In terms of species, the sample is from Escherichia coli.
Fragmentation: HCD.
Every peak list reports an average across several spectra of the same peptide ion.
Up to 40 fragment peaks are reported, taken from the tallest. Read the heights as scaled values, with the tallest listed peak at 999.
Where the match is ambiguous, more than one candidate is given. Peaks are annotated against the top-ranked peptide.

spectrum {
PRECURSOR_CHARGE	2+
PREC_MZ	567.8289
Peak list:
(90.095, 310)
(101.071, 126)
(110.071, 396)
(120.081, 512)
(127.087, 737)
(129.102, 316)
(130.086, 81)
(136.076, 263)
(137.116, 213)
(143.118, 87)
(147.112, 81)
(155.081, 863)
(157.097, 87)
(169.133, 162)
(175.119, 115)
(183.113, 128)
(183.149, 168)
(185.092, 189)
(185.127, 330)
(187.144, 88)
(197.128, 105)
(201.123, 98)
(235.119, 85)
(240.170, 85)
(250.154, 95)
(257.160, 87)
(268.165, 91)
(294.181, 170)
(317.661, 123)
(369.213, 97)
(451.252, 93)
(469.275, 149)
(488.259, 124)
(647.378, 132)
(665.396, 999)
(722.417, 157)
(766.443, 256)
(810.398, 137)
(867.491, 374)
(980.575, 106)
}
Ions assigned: y1+ +R[+10.0083] (185.127); y5+ (469.275); y7+ +PV (665.396); y8+ +T (766.443); y9+ +T (867.491); y10+ +L (980.575); b2+ +GP (155.081); b3+ +L (268.165); b4+ +T (369.213); b3-H2O+ (250.154); a2+ (127.087); a3+ (240.170); VG-CO internal (129.102); VG internal (157.097); PV-CO internal (169.133); PV internal (197.128)
Match: GPLTTPVGGGIR[+10.0083] (high)
Elemental formula: C43[13C]6H85N11[15N]4O15 | Explained intensity: 55% | Bond coverage: 6 of 11 | Source protein: Isocitrate dehydrogenase [NADP] (icd, P08200) | Taxon: Escherichia coli